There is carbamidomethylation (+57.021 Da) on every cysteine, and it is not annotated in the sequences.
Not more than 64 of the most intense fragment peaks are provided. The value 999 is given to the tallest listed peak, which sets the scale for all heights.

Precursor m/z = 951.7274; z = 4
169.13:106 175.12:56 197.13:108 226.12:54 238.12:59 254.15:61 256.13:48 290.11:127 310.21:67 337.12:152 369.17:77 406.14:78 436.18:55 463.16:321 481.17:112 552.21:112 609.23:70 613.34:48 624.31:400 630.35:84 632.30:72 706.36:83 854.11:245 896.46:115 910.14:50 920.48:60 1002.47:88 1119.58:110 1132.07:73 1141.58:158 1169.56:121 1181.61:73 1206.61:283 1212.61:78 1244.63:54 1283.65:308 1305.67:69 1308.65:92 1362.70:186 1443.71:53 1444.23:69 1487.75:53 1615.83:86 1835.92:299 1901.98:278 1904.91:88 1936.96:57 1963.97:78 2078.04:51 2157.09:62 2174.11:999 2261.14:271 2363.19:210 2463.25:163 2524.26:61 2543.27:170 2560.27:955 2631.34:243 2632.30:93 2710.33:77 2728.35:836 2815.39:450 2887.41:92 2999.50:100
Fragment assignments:
mz,ion
175.12,y1 +R
624.31,y6
1283.65,y12
1615.83,y15 +GFK
1835.92,y17 +GY
1963.97,y18 +Q
2174.11,y20 +PL
2261.14,y21 +S
1181.61,y22^2+ +T
2463.25,y23 +T
2560.27,y24 +P
854.11,y24^3+
2631.34,y25 +A
2728.35,y26 +P
910.14,y26^3+
2815.39,y27 +S
1443.71,y28^2+ +A
2999.50,y29 +L
337.12,b2 +[Acetyl]-MY
481.17,b4 +SG
552.21,b5 +A
609.23,b6 +G
1169.56,y11-NH3
2157.09,y20-NH3
2543.27,y24-NH3
2710.33,y26-H2O
406.14,b3-H2O
463.16,b4-H2O
169.13,internal-PV-CO
197.13,internal-PV
226.12,internal-AGP
238.12,internal-ASP-H2O
254.15,internal-GPV
256.13,internal-ASP
310.21,internal-PVL
What it could be: {"[Acetyl]-MYSGAGPVLASPAPTTSPLQGYGFKPPPRPDFGTSGR": "99%"}
Formula: C172H259N45O51S | Calculated mass: 3802.8777 Da | Mass error: +0.7 ppm | Share of listed intensity explained: 72% | Bonds covered: 20 of 36 | From protein: Protein argonaute-2 (Ago2, A0A8C2M349) | Location: 1-37

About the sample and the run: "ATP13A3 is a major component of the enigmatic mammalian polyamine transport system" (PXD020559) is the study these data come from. Organism: Cricetulus griseus. Sample details: strain: CHO cells; material: cells; extract: membrane fraction. Digestion of the proteins employed trypsin. Recorded on Q Exactive HF. Fragment peaks have been charge-reduced to 1+ wherever their charge could be determined.